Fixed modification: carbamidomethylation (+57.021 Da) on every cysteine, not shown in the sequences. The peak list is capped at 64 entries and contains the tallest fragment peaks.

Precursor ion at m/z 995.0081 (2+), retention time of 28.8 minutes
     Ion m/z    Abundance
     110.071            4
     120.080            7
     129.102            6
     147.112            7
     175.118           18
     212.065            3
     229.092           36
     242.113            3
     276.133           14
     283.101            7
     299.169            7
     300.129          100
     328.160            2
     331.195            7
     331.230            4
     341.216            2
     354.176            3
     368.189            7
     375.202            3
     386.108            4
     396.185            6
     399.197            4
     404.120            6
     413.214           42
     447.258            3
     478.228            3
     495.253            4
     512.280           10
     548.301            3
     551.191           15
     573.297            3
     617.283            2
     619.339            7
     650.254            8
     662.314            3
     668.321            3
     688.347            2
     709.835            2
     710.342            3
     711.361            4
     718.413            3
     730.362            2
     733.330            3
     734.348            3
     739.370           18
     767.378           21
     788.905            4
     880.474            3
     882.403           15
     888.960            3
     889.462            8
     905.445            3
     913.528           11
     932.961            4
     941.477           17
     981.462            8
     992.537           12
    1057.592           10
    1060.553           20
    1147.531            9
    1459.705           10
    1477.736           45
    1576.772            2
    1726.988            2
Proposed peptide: NNALVPGTIQVN(+0.98)GHGGQPSK
P(correct): 99%
Modifications: deamidation on N12
Molecular formula: C84H137N27O29
Precursor error: -3.0 ppm
Share of listed intensity explained: 58%
Protein: PH-interacting protein (PHIP, Q8WWQ0)
Position in protein: 1614-1633
Taxon: Homo sapiens
Precursor neutral mass: 1988.002 Da
Residues the ladder does not order: P6-Q10, G13-H14, G15-Q17, P18-S19
Fragment assignments: 300.129 b3; 1477.736 y15; 413.214 b4; 229.092 b2; 767.378 y8; 739.370 y15 2+; 882.403 y9; 512.280 b5; 981.462 y10; 331.195 y3; 299.169 internal NAL; 147.112 y1; 283.101 b3-NH3; 396.185 b4-NH3; 129.102 y1-H2O; 110.071 imm(H); 495.253 b5-NH3; 788.905 y16 2+; 212.065 b2-NH3; 573.297 y6; 341.216 internal IQV; 730.362 y15-H2O 2+

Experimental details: Sample organism: Homo sapiens. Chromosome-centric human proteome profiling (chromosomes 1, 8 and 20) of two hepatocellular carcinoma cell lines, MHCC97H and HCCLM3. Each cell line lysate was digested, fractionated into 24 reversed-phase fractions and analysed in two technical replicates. The sample: run type: fraction series; strain: MHCC97H; material: cells; health: hepatocellular carcinoma; method: Q Exactive, data-dependent LC-MS/MS. Frag. method: HCD.